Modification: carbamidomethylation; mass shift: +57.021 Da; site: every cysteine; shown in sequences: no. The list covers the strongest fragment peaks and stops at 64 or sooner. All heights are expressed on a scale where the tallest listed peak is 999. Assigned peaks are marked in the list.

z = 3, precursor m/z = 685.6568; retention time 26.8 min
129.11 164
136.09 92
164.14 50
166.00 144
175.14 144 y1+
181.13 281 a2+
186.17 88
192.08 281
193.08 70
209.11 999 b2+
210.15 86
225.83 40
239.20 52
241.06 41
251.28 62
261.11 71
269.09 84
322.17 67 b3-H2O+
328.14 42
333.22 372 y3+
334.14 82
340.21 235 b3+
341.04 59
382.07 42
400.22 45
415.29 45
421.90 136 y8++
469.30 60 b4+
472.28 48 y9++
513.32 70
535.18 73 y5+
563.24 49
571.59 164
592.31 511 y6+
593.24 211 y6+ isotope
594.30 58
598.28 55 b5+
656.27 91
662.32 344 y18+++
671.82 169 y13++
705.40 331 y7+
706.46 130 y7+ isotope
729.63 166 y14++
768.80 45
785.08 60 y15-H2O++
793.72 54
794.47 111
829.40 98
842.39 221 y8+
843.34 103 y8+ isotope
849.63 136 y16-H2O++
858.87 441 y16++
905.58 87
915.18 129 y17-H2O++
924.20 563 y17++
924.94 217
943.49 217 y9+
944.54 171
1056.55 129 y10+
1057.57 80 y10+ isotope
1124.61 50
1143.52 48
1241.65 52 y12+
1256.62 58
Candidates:
1. AHMEEDTGKLTHLGSDTGR (confident)
PTMs: none | Source protein: Aspartyl/glutamyl-tRNA(Asn/Gln) amidotransferase subunit B (gatB, A0QUX1) | Taxon: Mycolicibacterium smegmatis | Observed mass: 2053.949 Da | Stretches of unproven order: G8-K9, S15-D16, T17-G18

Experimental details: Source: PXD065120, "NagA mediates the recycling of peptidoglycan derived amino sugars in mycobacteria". The sample derives from Mycolicibacterium smegmatis. Sample conditions: material: whole cells; medium: Middlebrook 7H9; time: mid-exponential phase (OD600 0.8); genotype: nagA deletion mutant. Digest: trypsin. Instrument of acquisition: Orbitrap Fusion. Fragment m/z values are accurate only to about 0.5.